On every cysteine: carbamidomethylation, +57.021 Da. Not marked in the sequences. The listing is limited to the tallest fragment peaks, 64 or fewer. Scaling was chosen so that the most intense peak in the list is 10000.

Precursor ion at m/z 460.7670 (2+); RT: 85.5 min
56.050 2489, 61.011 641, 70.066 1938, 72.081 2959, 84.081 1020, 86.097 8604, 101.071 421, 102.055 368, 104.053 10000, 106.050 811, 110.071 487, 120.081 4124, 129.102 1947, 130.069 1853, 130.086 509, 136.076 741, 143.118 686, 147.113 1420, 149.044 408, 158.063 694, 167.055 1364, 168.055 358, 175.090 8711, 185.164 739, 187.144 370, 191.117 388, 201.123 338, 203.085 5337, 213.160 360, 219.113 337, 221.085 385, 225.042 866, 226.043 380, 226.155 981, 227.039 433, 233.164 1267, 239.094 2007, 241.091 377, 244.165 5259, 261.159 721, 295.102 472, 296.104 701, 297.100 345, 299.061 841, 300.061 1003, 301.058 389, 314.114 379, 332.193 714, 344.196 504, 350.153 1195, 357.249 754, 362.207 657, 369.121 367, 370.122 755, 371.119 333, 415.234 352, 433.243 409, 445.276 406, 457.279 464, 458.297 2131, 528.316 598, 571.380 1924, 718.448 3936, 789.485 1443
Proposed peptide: MAFITLPK
Probability correct: 0.99
Next best: -
Formula: C44H73N9O10S; Theoretical neutral mass: 919.5201 Da; Precursor mass error: -0.7 ppm; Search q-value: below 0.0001; Precursor neutral mass: 919.519 Da
Fragment matches: y(1) = 147.113, y(2) = 244.165, y(3) = 357.249, y(4) = 458.297, y(5) = 571.380, y(6) = 718.448, y(7) = 789.485, b(2) = 203.085, b(3) = 350.153, y(1)-H2O = 129.102, y(1)-NH3 = 130.086, y(2)-H2O = 226.155, a(2) = 175.090, AF-CO internal = 191.117, AF internal = 219.113, FI-CO internal = 233.164, FI internal = 261.159, FIT-H2O internal = 344.196, FIT internal = 362.207, AFIT internal = 433.243, P immonium = 70.066, K-NH3 immonium = 84.081, L/I immonium = 86.097, M immonium = 104.053, F immonium = 120.081

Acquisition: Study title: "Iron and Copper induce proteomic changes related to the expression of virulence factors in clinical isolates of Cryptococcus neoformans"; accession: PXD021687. Source species: Cryptococcus neoformans VNI. Conditions of this sample: strain: clinical isolate 2807 (VNI); material: cytoplasmic protein extract of yeast cells; medium: minimal medium. Proteins were proteolysed with trypsin. Run on Q Exactive HF.